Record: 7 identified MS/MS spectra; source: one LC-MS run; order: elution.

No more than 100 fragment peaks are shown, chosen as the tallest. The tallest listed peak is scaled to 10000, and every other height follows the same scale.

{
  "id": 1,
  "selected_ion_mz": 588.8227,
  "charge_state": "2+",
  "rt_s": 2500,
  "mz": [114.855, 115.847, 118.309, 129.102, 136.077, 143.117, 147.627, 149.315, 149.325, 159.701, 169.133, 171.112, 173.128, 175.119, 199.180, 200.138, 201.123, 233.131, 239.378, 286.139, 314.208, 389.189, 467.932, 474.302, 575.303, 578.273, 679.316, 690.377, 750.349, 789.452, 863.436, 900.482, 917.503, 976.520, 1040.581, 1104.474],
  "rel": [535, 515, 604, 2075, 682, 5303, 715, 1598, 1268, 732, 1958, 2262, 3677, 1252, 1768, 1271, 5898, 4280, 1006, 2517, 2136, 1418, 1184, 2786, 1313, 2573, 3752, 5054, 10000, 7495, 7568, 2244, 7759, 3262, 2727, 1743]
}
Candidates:
#1 TVIIATGAGW[Dioxidation]R 0.85
Formula: C52H85N15O16; Mass error: +0.8 ppm; Explained intensity: 39%
Matched peaks: 175.119 [y1], 578.273 [y5], 679.316 [y6], 750.349 [y7], 863.436 [y8], 976.520 [y9], 201.123 [b2], 314.208 [b3], 173.128 [a2]

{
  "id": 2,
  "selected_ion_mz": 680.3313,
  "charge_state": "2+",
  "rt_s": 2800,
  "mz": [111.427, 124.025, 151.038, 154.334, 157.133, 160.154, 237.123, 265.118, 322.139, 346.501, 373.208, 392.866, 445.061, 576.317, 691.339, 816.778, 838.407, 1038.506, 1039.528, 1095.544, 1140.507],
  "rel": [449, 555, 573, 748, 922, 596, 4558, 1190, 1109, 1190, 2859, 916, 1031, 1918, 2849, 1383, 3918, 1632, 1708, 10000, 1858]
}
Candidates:
#1 TYGSLFDATQTR 0.90
Formula: C59H90N16O21; Mass error: +1.0 ppm; Explained intensity: 61%
Matched peaks: 576.317 [y5], 691.339 [y6], 838.407 [y7], 1095.544 [y10], 265.118 [b2], 322.139 [b3], 237.123 [a2]

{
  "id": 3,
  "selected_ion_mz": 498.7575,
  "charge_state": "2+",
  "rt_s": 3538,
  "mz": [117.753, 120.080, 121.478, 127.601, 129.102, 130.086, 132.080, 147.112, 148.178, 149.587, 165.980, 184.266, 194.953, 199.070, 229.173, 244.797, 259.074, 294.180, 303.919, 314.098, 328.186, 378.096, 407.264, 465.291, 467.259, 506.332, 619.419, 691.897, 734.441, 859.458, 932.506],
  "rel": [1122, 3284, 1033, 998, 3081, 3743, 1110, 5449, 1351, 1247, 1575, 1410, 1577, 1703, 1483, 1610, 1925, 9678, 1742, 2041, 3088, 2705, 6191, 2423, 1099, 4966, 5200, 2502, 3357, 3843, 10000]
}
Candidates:
#1 M[Oxidation]DDIVLFK 0.99
Formula: C45H73N9O14S; Mass error: +0.7 ppm; Explained intensity: 59%
Matched peaks: 147.112 [y1], 294.180 [y2], 407.264 [y3], 506.332 [y4], 619.419 [y5], 734.441 [y6], 378.096 [b3], 129.102 [y1-H2O], 130.086 [y1-NH3], 199.070 [b2-CH4SO], 314.098 [b3-CH4SO], 328.186 [int. DIV], 120.080 [F immonium]

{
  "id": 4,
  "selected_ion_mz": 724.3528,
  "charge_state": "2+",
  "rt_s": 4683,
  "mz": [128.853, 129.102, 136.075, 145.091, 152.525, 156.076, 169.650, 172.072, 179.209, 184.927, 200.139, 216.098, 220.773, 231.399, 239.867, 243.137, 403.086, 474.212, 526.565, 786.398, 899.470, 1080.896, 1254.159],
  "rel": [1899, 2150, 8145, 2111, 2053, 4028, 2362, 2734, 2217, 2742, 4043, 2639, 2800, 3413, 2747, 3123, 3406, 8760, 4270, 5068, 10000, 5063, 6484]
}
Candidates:
#1 GNYDVLVNVHGGGF 0.85
Formula: C65H94N18O20; Mass error: +1.3 ppm; Explained intensity: 38%
Matched peaks: 474.212 [y5], 786.398 [y8], 899.470 [y9], 172.072 [b2], 136.075 [Y immonium]

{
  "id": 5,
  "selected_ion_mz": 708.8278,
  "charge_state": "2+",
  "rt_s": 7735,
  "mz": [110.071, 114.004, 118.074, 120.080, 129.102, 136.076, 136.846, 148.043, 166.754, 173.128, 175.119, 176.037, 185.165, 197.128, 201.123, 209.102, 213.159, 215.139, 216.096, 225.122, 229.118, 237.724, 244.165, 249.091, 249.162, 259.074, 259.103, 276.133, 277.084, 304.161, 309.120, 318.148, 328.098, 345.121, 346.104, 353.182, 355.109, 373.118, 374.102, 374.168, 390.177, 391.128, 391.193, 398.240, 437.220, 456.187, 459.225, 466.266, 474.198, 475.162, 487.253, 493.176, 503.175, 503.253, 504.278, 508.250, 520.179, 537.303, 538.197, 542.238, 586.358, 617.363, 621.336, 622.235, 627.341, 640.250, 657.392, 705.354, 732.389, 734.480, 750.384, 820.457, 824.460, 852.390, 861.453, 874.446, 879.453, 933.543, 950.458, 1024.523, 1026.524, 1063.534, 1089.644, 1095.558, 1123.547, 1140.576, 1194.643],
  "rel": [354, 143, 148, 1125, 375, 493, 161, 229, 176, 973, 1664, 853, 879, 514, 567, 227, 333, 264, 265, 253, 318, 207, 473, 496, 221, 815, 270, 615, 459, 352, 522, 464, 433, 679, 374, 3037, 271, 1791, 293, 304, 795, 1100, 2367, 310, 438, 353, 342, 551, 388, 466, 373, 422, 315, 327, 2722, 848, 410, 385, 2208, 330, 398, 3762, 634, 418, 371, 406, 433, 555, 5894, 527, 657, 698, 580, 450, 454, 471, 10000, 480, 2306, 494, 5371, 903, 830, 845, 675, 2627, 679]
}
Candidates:
#1 [Formyl]-M[Oxidation]TNFFDILSER 0.90
Formula: C62H93N15O21S; Mass error: +1.4 ppm; Explained intensity: 61%
Matched peaks: 175.119 [y1], 304.161 [y2], 391.193 [y3], 504.278 [y4], 617.363 [y5], 732.389 [y6], 879.453 [y7], 1026.524 [y8], 1140.576 [y9], 176.037 [b1], 277.084 [b2], 391.128 [b3], 538.197 [b4], 374.168 [y3-NH3], 487.253 [y4-NH3], 861.453 [y7-H2O], 1123.547 [y9-NH3], 259.074 [b2-H2O], 373.118 [b3-H2O], 374.102 [b3-NH3], 474.198 [b4-CH4SO], 520.179 [b4-H2O], 148.043 [a1], 249.091 [a2], 173.128 [int. LS-CO], 201.123 [int. LS], 216.096 [int. TN], 229.118 [int. DI], 120.080 [F immonium]

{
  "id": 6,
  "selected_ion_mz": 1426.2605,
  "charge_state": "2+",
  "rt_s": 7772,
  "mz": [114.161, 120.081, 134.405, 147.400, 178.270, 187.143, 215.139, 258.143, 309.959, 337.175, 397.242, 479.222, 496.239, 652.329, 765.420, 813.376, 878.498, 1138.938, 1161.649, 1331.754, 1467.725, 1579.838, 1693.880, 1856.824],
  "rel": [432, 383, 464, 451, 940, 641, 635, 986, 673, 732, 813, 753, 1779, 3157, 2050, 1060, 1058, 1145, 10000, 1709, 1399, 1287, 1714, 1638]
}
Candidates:
#1 TIISGGGSDGSIINTFGIPSVILGVGYEK 0.90
Formula: C128H207N31O42; Mass error: +1.7 ppm; Explained intensity: 65%
Matched peaks: 496.239 [y4], 652.329 [y6], 765.420 [y7], 878.498 [y8], 1161.649 [y11], 1331.754 [y13], 215.139 [b2], 258.143 [y2-H2O], 397.242 [b4-H2O], 187.143 [a2], 120.081 [F immonium]

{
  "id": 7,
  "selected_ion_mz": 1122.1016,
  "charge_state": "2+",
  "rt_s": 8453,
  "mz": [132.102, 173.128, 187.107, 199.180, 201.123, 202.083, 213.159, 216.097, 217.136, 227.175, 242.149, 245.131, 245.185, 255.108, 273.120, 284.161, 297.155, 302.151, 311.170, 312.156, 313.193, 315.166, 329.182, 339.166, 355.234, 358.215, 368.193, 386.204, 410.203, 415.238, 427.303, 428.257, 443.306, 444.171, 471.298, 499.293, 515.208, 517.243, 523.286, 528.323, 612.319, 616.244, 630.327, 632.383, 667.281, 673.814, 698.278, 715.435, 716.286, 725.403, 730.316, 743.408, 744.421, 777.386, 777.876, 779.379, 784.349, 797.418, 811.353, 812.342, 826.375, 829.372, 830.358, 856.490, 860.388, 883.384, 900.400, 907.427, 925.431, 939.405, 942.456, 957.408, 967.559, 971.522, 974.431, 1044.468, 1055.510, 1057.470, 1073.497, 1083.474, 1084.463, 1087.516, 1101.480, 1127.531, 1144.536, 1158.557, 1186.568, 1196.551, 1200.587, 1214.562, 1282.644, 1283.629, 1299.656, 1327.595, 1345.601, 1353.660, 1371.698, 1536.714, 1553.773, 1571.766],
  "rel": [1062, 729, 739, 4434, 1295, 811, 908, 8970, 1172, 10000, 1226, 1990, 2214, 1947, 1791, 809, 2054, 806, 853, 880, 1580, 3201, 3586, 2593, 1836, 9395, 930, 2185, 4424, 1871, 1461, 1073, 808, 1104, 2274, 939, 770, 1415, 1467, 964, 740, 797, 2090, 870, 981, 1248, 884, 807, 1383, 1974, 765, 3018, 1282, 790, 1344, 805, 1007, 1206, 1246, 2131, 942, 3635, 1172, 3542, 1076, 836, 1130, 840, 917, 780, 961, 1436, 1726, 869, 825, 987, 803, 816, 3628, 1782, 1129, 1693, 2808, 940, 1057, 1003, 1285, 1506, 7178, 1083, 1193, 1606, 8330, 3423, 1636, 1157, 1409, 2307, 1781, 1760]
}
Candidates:
#1 IIMLGSQIDDNVANSIVSQLL 0.99
Formula: C97H167N25O33S; Mass error: +0.3 ppm; Explained intensity: 43%
Matched peaks: 132.102 [y1], 245.185 [y2], 227.175 [b2], 358.215 [b3], 471.298 [b4], 528.323 [b5], 743.408 [b7], 856.490 [b8], 971.522 [b9], 1200.587 [b11], 1299.656 [b12], 1571.766 [b15], 355.234 [y3-H2O], 725.403 [b7-H2O], 1353.660 [b13-NH3], 199.180 [a2], 443.306 [a4], 255.108 [int. GSQ-H2O], 273.120 [int. GSQ], 297.155 [int. NSI-H2O], 302.151 [int. MLG], 311.170 [int. SQI-H2O], 315.166 [int. NSI], 329.182 [int. SQI], 386.204 [int. LGSQ], 415.238 [int. IMLG], 444.171 [int. DDNV]

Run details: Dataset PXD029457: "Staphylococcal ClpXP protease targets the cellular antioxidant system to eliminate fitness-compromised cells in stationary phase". The sample was taken from Staphylococcus aureus. Proteolysis: trypsin. Recorded on Orbitrap Fusion Lumos.